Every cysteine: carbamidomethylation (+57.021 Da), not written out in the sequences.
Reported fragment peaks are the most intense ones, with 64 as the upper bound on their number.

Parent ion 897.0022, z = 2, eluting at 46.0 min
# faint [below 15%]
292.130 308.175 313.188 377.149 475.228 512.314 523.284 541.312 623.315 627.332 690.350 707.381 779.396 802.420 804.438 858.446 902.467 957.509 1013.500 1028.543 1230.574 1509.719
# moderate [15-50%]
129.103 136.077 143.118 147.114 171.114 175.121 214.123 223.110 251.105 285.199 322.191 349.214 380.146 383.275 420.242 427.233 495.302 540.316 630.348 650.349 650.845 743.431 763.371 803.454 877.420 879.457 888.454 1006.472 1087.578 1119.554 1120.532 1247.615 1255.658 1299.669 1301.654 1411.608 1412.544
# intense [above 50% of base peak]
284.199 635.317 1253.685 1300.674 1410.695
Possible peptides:
#1 K(fo)GVNLPGAAVDLPAVSEK (0.90)
Elemental formula: C79H133N21O26
Mass error: +9.4 ppm
Explained intensity: 24%
Bond coverage: 9 of 17
Protein: Pyruvate kinase PKM (PKM, P14618)
Residues: 207-224
Measured neutral mass: 1791.990 Da
Fragment annotation:
y13: 1253.685
y6: 630.348
b5: 540.316
b4: 427.233
y7: 743.431
a1: 129.103
y1: 147.114
b2: 214.123
b3: 313.188
b5-NH3: 523.284
b15-NH3++: 707.381
y8: 858.446
y9: 957.509
y13++: 627.332

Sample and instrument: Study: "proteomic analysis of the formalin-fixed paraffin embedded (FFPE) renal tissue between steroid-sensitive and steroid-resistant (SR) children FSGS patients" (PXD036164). In terms of species, the sample is from Homo sapiens. The sample: material: kidney biopsy, formalin-fixed paraffin-embedded; clinical group: focal segmental glomerulosclerosis (children). Protease: trypsin. Instrument: Q Exactive HF; fragmentation: HCD.